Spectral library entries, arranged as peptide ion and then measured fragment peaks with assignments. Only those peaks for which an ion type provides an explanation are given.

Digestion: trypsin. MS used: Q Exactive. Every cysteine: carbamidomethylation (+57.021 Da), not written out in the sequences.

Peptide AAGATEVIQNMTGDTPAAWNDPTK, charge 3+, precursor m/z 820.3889
169.098 8.0 "PA internal"
200.104 6.5 "b3"
213.161 5.6 "VI internal"
240.135 5.4 "PAA internal"
271.142 5.8 "b4"
274.105 7.4 "TGD internal"
345.214 37.1 "y3"
354.183 6.6 "b5-H2O"
460.245 8.8 "y4"
483.221 8.4 "b6-H2O"
500.253 40.3 "y9^2"
574.285 18.7 "y5"
582.296 7.3 "b7-H2O"
600.302 22.1 "b7"
713.385 9.0 "b8"
760.365 27.9 "y6"
831.406 26.1 "y7"
902.438 25.3 "y8"
955.489 8.6 "b10"
999.496 100.0 "y9"
1100.543 9.1 "y10"
1254.591 8.8 "y12-H2O"
1272.589 27.9 "y12"
1373.642 18.5 "y13"
Reliability: very high, 99%

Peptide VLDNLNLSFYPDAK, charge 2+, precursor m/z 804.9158
120.081 40.9 "F immonium"
129.103 25.4 "y1-H2O"
136.076 15.0 "Y immonium"
147.113 17.3 "y1"
185.165 83.7 "a2"
200.140 6.2 "y2-H2O"
201.124 6.4 "y2-NH3"
213.161 37.0 "b2"
218.151 31.8 "y2"
228.135 7.7 "NL internal"
230.079 8.1 "DN internal"
284.126 5.7 "PDA internal"
315.164 4.8 "y3-H2O"
328.189 15.0 "b3"
343.161 22.9 "LDN internal"
412.222 11.5 "y4-H2O"
425.206 4.5 "b4-NH3"
430.231 100.0 "y4"
442.231 13.6 "b4"
555.315 11.5 "b5"
593.295 36.0 "y5"
652.336 4.9 "b6-NH3"
740.365 17.1 "y6"
827.396 57.6 "y7"
940.486 17.0 "y8"
1054.527 51.2 "y9"
1167.610 7.1 "y10"
1396.688 24.9 "y12"
Reliability: very high, 99%

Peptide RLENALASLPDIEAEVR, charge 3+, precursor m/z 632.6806
159.077 9.0 "AS internal"
175.120 22.8 "y1"
191.119 4.7 "b3-H2O^2"
201.124 11.2 "SL internal"
213.088 12.6 "PD internal"
274.190 7.4 "y2"
292.663 4.8 "b5^2"
419.234 4.1 "b8-H2O^2"
464.740 25.2 "y8^2"
474.271 11.3 "y4"
513.285 4.8 "b4"
584.318 34.6 "b5"
603.309 9.4 "y5"
697.407 13.5 "b6"
716.405 18.1 "y6"
768.440 10.9 "b7"
831.426 17.8 "y7"
837.463 40.5 "b8-H2O"
855.472 33.5 "b8"
928.477 100.0 "y8"
940.563 17.4 "a9"
968.560 20.8 "b9"
Reliability: very high, 99%